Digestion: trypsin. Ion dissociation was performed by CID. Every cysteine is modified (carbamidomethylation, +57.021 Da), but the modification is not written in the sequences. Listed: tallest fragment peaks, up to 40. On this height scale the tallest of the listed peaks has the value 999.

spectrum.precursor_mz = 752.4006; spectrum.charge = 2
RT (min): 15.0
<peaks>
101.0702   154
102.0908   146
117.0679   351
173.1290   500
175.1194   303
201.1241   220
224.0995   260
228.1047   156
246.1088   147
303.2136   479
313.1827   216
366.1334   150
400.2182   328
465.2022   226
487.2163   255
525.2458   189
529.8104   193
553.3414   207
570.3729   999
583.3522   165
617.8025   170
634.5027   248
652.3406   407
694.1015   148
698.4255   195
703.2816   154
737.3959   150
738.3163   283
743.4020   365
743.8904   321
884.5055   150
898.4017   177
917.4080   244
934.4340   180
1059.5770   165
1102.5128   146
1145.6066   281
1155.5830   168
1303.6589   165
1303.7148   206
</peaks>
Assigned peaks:
175.1194  y1
303.2136  y2
570.3729  y5
698.4255  y6
884.5055  y7
1145.6066  y10
1303.6589  y12
652.3406  y12^2
201.1241  b2
934.4340  b9
1102.5128  b11
553.3414  y5-NH3
917.4080  b9-NH3
173.1290  a2
743.4020  prec-H2O^2
743.8904  prec-NH3^2
246.1088  int(TGS)
101.0702  imm(Q)
ID: SLTGSSSWQPAVKR (prob. 99%)
Formula: C65H106N20O21
Calculated monoisotopic mass: 1502.7841 Da
Error: +1.7 ppm
Matched intensity: 55%
Bond coverage: 8 of 13
Precursor neutral mass: 1502.787 Da